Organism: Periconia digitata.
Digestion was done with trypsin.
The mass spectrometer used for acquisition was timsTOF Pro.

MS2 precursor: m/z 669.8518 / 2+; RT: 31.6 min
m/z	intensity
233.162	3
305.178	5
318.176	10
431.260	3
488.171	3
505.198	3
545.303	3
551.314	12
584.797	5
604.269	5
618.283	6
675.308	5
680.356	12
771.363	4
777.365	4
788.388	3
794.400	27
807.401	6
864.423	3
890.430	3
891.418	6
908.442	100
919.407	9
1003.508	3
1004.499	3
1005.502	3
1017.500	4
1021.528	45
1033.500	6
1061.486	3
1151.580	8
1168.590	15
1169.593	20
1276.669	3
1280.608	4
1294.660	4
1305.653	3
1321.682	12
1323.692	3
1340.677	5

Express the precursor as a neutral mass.
Taking the proton mass 1.00728 off the m/z and then multiplying by 2 gives 1337.689 Da.

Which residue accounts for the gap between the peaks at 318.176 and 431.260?
A difference of 113.084 is observed; it matches leucine or isoleucine (L/I), residue mass 113.084.

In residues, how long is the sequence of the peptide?
Number of residues: 12.

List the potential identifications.
GLFINNEFVASK
Chance of being right: 0.99

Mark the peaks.
305.178 is y3, 551.314 is y5, 680.356 is y6, 794.400 is y7, 908.442 is y8, 1021.528 is y9, 1168.590 is y10, 584.797 is y10 2+, 318.176 is b3, 431.260 is b4, 545.303 is b5, 788.388 is b7, 777.365 is y7-NH3, 890.430 is y8-H2O, 891.418 is y8-NH3, 1003.508 is y9-H2O, 1004.499 is y9-NH3, 1151.580 is y10-NH3, 771.363 is b7-NH3, 1017.500 is b9-NH3, 505.198 is int. NNEF, 1005.502 is y9-NH3 isotope, 1169.593 is y10 isotope

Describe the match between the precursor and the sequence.
Expected m/z 669.8563; deviation -6.6 ppm.

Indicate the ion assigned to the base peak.
Assignment for m/z 908.442: y8, i.e. the last 8 residues (NNEFVASK), charge 1+.

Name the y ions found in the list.
y3, y5, y6, y7, y8, y9 and y10.